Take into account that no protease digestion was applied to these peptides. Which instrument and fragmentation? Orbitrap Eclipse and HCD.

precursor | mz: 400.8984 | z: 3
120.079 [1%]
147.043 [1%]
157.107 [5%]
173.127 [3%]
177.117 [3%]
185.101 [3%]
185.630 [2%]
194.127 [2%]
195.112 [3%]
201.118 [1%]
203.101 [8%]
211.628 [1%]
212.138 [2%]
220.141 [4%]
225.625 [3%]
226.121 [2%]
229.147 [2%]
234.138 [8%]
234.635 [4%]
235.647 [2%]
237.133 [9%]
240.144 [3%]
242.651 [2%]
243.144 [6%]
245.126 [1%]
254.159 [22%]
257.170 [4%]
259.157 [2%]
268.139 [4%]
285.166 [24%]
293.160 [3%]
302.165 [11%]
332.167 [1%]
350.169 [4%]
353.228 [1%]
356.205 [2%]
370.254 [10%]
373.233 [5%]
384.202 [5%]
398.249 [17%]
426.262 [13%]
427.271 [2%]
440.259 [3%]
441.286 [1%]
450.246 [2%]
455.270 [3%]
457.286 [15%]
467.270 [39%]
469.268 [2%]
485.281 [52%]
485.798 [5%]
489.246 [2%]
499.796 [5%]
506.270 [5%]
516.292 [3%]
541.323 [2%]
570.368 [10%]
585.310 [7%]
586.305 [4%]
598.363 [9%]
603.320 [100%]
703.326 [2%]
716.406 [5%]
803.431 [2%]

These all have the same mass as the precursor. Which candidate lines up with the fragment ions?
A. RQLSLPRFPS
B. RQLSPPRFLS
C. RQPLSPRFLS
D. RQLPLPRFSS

A (RQLSLPRFPS). For the b and y ions, the match counts are 14 for A, 6 for B, 1 for C and 4 for D.

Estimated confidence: high, 99%
Annotated peaks:
120.079: F immonium
203.101: y2
234.138: b4-H2O 2+
243.144: b4 2+
245.126: y4-NH3 2+
254.159: internal-PR
257.170: a2
268.139: b2-NH3
285.166: b2
293.160: y5-H2O 2+
302.165: y5 2+
350.169: y3
370.254: a3
398.249: b3
426.262: b7 2+
450.246: y8-NH3 2+
457.286: a4
467.270: b4-H2O
485.281: b4
489.246: y4-NH3
499.796: b8 2+
506.270: y4
570.368: a5
585.310: y5-H2O
598.363: b5
603.320: y5
716.406: y6
803.431: y7